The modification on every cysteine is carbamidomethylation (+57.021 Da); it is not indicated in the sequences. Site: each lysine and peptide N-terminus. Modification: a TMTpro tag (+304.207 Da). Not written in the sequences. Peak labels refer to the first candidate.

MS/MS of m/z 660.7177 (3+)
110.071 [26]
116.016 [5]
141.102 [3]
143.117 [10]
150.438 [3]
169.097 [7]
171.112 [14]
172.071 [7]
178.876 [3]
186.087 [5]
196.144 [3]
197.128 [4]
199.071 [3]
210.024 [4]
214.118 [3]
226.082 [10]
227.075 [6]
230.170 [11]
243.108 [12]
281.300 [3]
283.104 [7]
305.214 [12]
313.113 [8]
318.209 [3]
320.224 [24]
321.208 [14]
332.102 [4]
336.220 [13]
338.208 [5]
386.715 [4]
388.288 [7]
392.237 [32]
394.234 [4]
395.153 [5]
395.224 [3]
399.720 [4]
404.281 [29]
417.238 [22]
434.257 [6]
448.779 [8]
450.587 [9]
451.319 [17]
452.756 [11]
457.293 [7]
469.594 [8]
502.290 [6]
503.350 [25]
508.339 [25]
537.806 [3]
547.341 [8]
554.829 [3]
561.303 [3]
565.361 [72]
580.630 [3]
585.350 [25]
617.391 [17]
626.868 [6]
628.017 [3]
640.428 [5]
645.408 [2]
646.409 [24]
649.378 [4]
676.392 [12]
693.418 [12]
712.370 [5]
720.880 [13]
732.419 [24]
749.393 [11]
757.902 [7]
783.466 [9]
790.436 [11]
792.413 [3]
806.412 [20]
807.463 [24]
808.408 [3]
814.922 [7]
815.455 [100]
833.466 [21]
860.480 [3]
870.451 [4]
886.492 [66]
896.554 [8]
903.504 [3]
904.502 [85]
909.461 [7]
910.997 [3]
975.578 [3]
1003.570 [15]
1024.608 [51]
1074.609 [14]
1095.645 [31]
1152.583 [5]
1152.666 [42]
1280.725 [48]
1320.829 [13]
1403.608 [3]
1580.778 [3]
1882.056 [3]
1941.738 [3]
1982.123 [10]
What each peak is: 143.117 internal-AV-CO; 171.112 internal-AV; 186.087 internal-QG; 214.118 internal-VN; 243.108 internal-NQ; 305.214 whole tag; 404.281 b1; 451.319 y1; 503.350 b2; 508.339 y2; 565.361 y3; 617.391 b3; 676.392 y4-NH3; 693.418 y4; 732.419 b4; 790.436 y5-NH3; 807.463 y5; 815.455 b5-H2O; 833.466 b5; 886.492 b6-H2O; 904.502 b6; 975.578 a7; 1003.570 b7; 1074.609 b8
Hits:
1) VVNDTAVAVNQGGK | 0.99
Modified residues: only the fixed ones
Chemical formula: C73[13C]14H148N20[15N]4O27
Backbone bonds with an ion: 13 of 13
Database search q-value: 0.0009
Precursor neutral mass: 1979.131 Da
Residues the ladder does not order: none

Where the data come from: Proteolysis was carried out with trypsin. Note that the instrument was Orbitrap Exploris 480. These are deconvoluted peaks, so an ion of higher charge, the precursor included, can appear at its 1+ m/z.